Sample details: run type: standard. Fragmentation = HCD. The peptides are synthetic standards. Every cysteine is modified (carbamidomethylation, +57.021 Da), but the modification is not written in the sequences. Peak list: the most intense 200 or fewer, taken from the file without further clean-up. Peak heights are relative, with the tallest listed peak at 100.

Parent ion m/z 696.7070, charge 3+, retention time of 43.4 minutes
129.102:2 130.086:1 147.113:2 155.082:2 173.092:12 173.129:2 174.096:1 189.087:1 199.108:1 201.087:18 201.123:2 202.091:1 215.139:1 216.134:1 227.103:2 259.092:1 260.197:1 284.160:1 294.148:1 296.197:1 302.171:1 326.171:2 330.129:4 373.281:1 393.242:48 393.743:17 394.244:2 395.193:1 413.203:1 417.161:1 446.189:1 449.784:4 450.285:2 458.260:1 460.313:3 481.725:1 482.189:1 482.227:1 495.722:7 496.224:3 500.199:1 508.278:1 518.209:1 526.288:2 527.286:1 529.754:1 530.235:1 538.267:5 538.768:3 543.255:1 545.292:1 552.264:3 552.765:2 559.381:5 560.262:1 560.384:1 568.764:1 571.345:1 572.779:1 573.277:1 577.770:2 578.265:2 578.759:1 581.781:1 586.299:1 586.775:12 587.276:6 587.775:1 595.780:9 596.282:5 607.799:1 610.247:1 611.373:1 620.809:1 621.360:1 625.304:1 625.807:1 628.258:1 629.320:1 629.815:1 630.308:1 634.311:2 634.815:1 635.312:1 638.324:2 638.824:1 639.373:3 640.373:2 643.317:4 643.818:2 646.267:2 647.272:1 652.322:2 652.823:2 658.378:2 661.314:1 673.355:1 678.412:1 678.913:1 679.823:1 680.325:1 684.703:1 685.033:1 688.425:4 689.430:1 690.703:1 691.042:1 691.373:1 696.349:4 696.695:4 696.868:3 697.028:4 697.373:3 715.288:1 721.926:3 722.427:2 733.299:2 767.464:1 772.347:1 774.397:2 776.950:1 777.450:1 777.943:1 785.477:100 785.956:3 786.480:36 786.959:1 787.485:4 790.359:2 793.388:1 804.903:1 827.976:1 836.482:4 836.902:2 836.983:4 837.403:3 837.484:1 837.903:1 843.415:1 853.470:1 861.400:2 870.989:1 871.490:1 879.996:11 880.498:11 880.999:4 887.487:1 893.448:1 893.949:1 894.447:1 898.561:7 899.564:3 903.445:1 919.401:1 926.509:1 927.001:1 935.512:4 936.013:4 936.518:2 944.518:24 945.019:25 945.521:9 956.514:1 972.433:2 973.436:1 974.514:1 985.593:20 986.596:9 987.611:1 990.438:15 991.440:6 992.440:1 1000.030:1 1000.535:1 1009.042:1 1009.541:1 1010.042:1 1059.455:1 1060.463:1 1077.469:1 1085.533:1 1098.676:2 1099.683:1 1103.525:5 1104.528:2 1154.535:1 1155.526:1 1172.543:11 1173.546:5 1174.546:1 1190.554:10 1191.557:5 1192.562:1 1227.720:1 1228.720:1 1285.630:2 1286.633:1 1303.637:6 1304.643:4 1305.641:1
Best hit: AEESTQSKEISLPEVSLLK
Assignment confidence: 0.99
PTMs: none
Elemental formula: C90H154N22O34
Measured neutral mass: 2087.099 Da
Assigned peaks:
  785.477 y7
  393.242 y7^2+
  786.480 y7 isotope
  945.019 y17^2+ isotope
  944.518 y17^2+
  985.593 y9
  201.087 b2
  393.743 y7^2+ isotope
  990.438 b9
  173.092 a2
  586.775 b11-H2O^2+
  880.498 y16^2+ isotope
  1172.543 b11-H2O
  879.996 y16^2+
  1190.554 b11
  986.596 y9 isotope
  595.780 b11^2+
  945.521 y17^2+ 2nd isotope
  898.561 y8
  495.722 b9^2+
  587.276 b11-H2O^2+ isotope
  991.440 b9 isotope
  1303.637 b12
  1173.546 b11-H2O isotope
  596.282 b11^2+ isotope
  1191.557 b11 isotope
  1103.525 b10
  559.381 y5
  449.784 y8^2+
  787.485 y7 2nd isotope
  688.425 y6
  643.317 b12-H2O^2+
  936.013 y17-H2O^2+ isotope
  836.482 y15^2+
  330.129 b3
  880.999 y16^2+ 2nd isotope
  935.512 y17-H2O^2+
  836.983 y15^2+ isotope
  1304.643 b12 isotope
  552.264 b10^2+
  460.313 y4
  639.373 int(PEVSLL)
  899.564 y8 isotope
  785.956 y14^2+
  721.926 y13^2+
  496.224 b9^2+ isotope
  1098.676 y10
  652.322 b12^2+
  643.818 b12-H2O^2+ isotope
  394.244 y7^2+ 2nd isotope
  526.288 int(PEVSL)
  129.102 y1-H2O
  646.267 b6
  1104.528 b10 isotope
  326.171 int(PEV)
  722.427 y13^2+ isotope
  1285.630 b12-H2O
  450.285 y8^2+ isotope
  733.299 b7
  173.129 int(IS-CO)
  936.518 y17-H2O^2+ 2nd isotope
  861.400 b8
  227.103 int(PE)
  201.123 int(IS)
  147.113 y1
  552.765 b10^2+ isotope
  640.373 int(PEVSLL) isotope
  972.433 b9-H2O
  652.823 b12^2+ isotope
  1227.720 y11
  777.450 y14-NH3^2+
  417.161 b4
  690.703 precursor-H2O^3+
  587.775 b11-H2O^2+ 2nd isotope
  500.199 b5-H2O
  1192.562 b11 2nd isotope
  1009.042 y18^2+
  1099.683 y10 isotope
  837.484 y15^2+ 2nd isotope
  628.258 b6-H2O
  216.134 int(SK)
  260.197 y2
  871.490 y16-NH3^2+
  1009.541 y18^2+ isotope
  458.260 int(SKEI)
  1286.633 b12-H2O isotope
  202.091 b2 isotope
  678.412 y12^2+
  518.209 b5
  776.950 y14-H2O^2+
  1174.546 b11-H2O 2nd isotope
  992.440 b9 2nd isotope
  767.464 y7-H2O
  689.430 y6 isotope
  870.989 y16-H2O^2+
  373.281 y3
  1228.720 y11 isotope
  560.384 y5 isotope
  527.286 int(PEVSL) isotope
  691.042 precursor-H2O^3+ isotope
  1305.641 b12 2nd isotope
  543.255 b10-H2O^2+
  259.092 int(EE)
  413.203 int(PEVS)
  1000.030 y18-H2O^2+
  715.288 b7-H2O
  446.189 int(ESTQ)
  174.096 a2 isotope
  1000.535 y18-H2O^2+ isotope
  189.087 int(ST)
  691.373 precursor-H2O^3+ 2nd isotope
  130.086 y1-NH3
  647.272 b6 isotope
  678.913 y12^2+ isotope
  973.436 b9-H2O isotope
  1010.042 y18^2+ 2nd isotope
  199.108 int(PE-CO)